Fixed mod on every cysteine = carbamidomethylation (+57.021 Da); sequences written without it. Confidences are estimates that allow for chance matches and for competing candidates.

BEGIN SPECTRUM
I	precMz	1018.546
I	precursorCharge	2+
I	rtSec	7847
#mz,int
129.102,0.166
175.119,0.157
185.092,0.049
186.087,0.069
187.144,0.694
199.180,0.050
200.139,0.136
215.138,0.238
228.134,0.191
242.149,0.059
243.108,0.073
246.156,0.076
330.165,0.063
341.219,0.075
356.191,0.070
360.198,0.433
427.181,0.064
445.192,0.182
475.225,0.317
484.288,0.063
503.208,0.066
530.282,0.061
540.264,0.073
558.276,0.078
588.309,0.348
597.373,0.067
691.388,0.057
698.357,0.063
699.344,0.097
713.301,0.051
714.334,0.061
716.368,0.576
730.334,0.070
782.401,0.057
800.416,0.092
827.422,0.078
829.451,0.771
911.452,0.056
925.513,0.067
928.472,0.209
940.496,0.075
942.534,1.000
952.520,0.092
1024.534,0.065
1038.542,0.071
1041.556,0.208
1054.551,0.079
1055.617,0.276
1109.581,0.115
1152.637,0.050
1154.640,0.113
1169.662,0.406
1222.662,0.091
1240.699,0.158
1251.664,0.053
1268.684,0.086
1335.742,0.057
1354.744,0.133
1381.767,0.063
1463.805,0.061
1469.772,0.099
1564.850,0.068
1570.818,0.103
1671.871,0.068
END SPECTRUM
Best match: DKEVTGALIASLINCYIR (probable, 85%)
PTMs: only the fixed ones; Formula: C89H150N24O28S; Theoretical neutral mass: 2035.0772 Da; Bond coverage: 7 of 17; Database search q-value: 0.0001; From protein: Nuclear pore complex protein Nup155 (Nup155, Q99P88); Location: 830-847; Protein's organism: Mus musculus; Stretches of unproven order: D1-V4, G6-A7, S11-I17
Fragment ions:
175.119 → y1
952.520 → y17-NH3++
1038.542 → y8
1109.581 → y9
1222.662 → y10
1335.742 → y11
1463.805 → y13
1564.850 → y14

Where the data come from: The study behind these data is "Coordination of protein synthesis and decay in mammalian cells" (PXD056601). In terms of species, the sample is from Mus musculus. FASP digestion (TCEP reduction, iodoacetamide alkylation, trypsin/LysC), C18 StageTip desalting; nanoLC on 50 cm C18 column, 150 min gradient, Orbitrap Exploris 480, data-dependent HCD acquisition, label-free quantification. Proteolytic enzyme: trypsin. The peptide ions were fragmented by HCD; the mass spectrometer was Orbitrap Exploris 480.